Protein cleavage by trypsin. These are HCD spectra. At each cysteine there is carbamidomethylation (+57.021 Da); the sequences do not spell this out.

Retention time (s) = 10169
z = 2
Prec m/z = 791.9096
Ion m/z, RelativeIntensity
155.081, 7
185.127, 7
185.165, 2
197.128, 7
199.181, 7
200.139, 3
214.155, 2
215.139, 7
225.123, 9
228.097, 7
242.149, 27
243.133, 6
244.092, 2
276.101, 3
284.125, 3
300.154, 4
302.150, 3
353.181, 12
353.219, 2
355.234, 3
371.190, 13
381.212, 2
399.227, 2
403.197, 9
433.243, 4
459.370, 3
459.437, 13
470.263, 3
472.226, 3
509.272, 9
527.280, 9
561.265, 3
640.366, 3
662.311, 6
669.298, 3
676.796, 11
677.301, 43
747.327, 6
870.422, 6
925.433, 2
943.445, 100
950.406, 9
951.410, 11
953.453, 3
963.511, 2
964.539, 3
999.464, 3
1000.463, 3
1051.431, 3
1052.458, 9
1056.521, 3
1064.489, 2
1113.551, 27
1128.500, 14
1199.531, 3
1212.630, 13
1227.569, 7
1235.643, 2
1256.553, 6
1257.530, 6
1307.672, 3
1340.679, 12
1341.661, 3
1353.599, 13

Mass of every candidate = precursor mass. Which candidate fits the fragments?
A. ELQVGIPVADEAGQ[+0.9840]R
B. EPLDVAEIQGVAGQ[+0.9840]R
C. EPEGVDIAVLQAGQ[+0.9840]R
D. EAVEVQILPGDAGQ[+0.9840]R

Answer: A (ELQVGIPVADEAGQ[+0.9840]R). b and y ion matches: 13 for A, 0 for B, 0 for C and 1 for D.

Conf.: 0.99
Peak identities: y9 (943.445) | y11 (1113.551) | internal LQ (242.149) | y12 (1212.630) | b3 (371.190) | b3-H2O (353.181) | y13 (1340.679) | b5-H2O (509.272) | b5 (527.280) | b2-H2O (225.123) | a2 (215.139) | internal PV (197.128) | y7 (747.327) | b2 (243.133) | y9++ (472.226) | y5 (561.265) | y10 (1056.521) | b4 (470.263) | b6 (640.366) | internal LQ-CO (214.155) | y9-H2O (925.433)